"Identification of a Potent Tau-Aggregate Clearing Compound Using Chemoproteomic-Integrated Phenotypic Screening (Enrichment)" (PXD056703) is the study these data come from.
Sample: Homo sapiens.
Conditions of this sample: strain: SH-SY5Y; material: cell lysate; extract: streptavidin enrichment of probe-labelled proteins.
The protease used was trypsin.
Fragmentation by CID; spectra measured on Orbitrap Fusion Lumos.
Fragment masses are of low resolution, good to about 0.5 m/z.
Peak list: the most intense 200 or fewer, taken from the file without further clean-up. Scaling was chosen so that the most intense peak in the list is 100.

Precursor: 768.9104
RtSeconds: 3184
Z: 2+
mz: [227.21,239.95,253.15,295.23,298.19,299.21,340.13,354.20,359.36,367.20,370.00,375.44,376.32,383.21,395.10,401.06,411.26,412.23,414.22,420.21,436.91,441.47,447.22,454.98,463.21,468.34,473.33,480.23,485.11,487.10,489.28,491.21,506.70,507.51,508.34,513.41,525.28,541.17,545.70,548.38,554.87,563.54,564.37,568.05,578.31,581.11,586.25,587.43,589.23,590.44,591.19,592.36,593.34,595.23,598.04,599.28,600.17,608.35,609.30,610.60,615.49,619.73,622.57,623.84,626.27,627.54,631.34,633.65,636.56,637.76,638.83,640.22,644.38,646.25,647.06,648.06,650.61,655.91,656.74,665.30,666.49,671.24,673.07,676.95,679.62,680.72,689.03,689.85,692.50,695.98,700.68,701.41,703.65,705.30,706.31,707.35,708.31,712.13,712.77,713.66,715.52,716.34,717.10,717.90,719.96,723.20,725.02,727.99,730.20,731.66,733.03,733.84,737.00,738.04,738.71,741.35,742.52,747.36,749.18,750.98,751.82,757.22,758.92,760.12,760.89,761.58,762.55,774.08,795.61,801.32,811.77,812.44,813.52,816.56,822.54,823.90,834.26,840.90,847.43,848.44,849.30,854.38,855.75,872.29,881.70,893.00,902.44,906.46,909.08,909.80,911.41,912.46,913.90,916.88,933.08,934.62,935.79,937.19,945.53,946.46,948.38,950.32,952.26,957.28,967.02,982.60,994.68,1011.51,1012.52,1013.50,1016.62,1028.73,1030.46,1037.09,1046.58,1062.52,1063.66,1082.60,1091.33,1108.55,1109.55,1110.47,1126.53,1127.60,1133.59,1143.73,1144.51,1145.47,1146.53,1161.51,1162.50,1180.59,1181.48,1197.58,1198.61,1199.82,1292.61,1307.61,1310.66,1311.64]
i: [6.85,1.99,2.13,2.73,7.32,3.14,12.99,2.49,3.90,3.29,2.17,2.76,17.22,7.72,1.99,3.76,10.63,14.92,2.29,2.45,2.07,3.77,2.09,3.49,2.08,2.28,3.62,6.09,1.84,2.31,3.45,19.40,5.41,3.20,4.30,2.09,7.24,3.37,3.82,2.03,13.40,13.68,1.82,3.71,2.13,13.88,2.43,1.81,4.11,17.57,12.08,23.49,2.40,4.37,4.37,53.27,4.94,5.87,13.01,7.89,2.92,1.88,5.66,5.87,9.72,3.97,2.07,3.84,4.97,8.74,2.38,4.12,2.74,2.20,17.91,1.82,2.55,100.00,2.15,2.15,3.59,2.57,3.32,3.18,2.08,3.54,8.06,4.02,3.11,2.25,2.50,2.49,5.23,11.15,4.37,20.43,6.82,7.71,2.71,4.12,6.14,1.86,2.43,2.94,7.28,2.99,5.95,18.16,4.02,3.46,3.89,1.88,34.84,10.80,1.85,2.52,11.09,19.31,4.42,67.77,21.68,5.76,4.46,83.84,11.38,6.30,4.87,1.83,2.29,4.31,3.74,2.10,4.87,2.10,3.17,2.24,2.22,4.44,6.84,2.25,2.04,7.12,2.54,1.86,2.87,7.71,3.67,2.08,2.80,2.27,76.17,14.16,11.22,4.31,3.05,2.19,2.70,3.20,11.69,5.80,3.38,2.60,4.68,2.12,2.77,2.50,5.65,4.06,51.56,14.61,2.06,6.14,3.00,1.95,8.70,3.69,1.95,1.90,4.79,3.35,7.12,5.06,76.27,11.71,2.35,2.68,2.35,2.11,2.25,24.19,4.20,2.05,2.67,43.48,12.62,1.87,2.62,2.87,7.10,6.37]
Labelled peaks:
227.21 b2
340.13 b3
376.32 y1
411.26 b4
491.21 y2
508.34 b5-17
525.28 b5
554.87 y8-18^2+
590.44 y9-18^2+
592.36 y3
593.34 y3 13C
599.28 y9^2+
608.35 b6-18
609.30 b6-17
626.27 b6
647.06 y10-18^2+
655.91 y10^2+
707.35 y4
708.31 y4 13C
760.12 parent-18^2+
812.44 b8-18
854.38 y5
911.41 y6
912.46 y6 13C
945.53 b9
946.46 b9 13C
1012.52 y7
1013.50 y7 13C
1046.58 b10
1108.55 y8-18
1126.53 y8
1127.60 y8 13C
1161.51 b11
1162.50 b11 13C
1180.59 y9-17
1197.58 y9
1198.61 y9 13C
1292.61 y10-18
1310.66 y10
1311.64 y10 13C
Rank 1: ILIANTGM[Oxidation]DTDK[TMT6plex] 0.99
Mods: oxidation on M8 and a TMT 6/10/11-plex tag on K12; Formula: C62[13C]4H114N15[15N]O23S; Calculated monoisotopic mass: 1535.8068 Da; Matched intensity: 52%; Backbone bonds with an ion: 10 of 11; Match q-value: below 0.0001; Observed mass: 1535.806 Da; Order not shown by the fragments: none